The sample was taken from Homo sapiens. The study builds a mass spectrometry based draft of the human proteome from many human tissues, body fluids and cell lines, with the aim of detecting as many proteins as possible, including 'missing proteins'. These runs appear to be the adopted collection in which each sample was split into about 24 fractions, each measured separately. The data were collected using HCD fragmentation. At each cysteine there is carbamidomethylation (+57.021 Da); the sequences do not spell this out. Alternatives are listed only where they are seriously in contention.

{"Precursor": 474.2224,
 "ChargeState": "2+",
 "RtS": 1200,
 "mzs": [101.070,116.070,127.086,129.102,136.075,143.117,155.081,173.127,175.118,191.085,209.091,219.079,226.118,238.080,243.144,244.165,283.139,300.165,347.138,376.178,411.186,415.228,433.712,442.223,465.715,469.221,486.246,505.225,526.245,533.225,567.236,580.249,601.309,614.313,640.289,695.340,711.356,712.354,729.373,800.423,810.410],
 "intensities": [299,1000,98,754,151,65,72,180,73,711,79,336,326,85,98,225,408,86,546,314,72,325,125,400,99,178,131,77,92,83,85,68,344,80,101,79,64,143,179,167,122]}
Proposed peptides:
1. M[Oxidation]AQWGNKP 99%
Modified residues: oxidation on M1; Theoretical neutral mass: 946.4331 Da; Intensity explained: 63%; Backbone bonds with an ion: 5 of 7; Source protein: Glutathione S-transferase Mu 3 (GSTM3, P21266); Taxon: Homo sapiens; Precursor neutral mass: 946.430 Da
Annotation: 101.07 Q immonium; 116.07 y1; 155.08 b2-CH4SO; 191.09 a2; 219.08 b2; 243.14 int. NK; 244.17 y2; 283.14 b3-CH4SO; 300.17 int. GNK; 347.14 b3; 415.23 y4; 442.22 precursor-CH4SO(2+); 465.72 precursor-NH3(2+); 469.22 b4-CH4SO; 486.25 int. WGNK; 505.23 a4; 533.23 b4; 601.31 y5; 729.37 y6